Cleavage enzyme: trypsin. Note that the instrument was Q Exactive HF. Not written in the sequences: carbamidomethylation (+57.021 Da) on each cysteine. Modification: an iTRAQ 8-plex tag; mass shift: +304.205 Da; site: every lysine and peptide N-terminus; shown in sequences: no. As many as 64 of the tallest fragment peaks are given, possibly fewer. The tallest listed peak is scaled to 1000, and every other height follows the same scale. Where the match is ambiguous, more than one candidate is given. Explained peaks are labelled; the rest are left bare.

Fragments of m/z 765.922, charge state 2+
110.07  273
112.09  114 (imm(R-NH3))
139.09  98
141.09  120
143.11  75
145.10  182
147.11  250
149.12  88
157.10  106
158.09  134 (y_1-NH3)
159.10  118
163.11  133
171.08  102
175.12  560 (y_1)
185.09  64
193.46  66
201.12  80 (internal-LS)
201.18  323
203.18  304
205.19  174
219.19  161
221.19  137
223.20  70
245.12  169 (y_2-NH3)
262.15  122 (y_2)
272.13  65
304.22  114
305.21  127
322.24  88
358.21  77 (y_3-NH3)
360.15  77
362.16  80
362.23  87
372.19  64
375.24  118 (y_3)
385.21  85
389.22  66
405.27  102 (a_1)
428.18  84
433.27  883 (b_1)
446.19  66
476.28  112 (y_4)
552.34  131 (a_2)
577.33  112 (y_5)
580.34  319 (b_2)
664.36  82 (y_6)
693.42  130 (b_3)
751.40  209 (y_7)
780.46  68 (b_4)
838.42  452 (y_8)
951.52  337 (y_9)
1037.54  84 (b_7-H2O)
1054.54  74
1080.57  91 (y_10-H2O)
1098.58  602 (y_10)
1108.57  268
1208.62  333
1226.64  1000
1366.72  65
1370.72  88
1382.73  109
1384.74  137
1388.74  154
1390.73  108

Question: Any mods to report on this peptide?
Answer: Nope.

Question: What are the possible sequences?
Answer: QFLSSSTTISR (prob. 0.99)

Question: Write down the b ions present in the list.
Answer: b1, b2, b3 and b4.

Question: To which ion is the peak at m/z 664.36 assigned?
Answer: The signal at m/z 664.36 is annotated y_6: the last 6 residues (STTISR), charge 1+.

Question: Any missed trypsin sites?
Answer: None present.

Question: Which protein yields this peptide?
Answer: Fibrinogen alpha chain (A0A8C2RG60), residues 570 to 580 (other genes whose proteins hold it: 2).